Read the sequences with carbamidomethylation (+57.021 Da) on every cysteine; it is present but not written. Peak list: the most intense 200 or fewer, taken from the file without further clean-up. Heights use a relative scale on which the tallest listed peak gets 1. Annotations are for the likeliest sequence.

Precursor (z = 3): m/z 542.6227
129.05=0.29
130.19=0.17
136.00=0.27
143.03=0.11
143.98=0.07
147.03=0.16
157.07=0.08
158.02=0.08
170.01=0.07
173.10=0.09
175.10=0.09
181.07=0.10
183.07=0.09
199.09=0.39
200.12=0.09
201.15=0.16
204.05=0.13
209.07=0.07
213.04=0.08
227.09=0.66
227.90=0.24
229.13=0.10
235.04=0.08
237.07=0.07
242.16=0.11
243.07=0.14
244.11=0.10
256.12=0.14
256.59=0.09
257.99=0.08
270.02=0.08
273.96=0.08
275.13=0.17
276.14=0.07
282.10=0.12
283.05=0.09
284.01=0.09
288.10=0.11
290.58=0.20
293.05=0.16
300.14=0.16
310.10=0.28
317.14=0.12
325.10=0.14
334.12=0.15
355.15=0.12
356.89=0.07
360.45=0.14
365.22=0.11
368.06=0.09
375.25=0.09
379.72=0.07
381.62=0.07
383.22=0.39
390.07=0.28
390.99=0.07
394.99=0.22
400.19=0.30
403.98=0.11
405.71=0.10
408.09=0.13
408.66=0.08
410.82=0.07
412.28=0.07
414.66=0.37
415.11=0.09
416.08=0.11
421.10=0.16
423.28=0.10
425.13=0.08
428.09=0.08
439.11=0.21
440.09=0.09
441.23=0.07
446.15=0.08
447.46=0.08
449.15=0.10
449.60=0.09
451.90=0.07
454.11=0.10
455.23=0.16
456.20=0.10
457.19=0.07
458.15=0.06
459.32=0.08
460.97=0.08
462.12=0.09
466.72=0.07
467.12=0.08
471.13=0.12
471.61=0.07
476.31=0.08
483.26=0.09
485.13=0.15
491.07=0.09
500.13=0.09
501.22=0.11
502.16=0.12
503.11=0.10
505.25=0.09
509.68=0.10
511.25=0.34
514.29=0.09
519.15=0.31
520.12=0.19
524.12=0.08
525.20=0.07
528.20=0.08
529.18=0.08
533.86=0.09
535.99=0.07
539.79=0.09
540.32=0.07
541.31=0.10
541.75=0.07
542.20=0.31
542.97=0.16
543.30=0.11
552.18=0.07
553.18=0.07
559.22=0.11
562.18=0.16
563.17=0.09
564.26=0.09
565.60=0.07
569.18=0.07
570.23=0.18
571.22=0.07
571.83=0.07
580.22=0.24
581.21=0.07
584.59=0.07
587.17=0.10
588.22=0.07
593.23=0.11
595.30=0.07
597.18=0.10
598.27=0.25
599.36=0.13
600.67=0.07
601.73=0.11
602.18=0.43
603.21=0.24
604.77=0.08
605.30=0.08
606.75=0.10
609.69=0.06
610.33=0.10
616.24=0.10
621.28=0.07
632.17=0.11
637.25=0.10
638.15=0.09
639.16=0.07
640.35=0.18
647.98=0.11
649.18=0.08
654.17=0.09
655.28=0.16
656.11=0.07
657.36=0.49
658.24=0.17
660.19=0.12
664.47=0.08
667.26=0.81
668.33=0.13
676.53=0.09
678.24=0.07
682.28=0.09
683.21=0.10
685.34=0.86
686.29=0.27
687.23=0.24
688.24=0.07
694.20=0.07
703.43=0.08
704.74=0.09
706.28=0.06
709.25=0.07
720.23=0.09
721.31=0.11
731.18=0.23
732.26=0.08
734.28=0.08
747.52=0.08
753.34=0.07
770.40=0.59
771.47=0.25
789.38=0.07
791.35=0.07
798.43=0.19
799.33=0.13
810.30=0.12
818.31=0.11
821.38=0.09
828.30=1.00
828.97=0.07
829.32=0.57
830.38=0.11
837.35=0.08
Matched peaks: 828.30: y6 | 685.34: b6 | 602.18: y4 | 383.22: b3 | 414.66: y6^2 | 511.25: b4 | 129.05: a1 or y1-H2O | 310.10: y2 | 686.29: b6 M+1 | 136.00: Imm-Y | 598.27: b5 | 731.18: y5 | 439.11: y3 | 798.43: b7 | 147.03: y1 | 799.33: b7 M+1 | 471.13: y7^2 | 242.16: a2 | 365.22: b3-H2O | 440.09: y3 M+1 | 732.26: y5 M+1
Likeliest peptide: RILQSSIPEYEYK
Estimated confidence: near certain
Modifications: none
Precursor mass error: +0.1 ppm
Intensity explained: 22%
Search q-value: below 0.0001
Protein's organism: Trichodesmium erythraeum
Neutral mass: 1624.846 Da

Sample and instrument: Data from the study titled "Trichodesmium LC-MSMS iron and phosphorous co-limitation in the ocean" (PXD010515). The sample was sourced from Trichodesmium erythraeum IMS101. Recorded for this sample: strain: IMS101. Proteins were digested with trypsin. Measured on Orbitrap Fusion. MS2 resolution: low (0.5 m/z tolerance).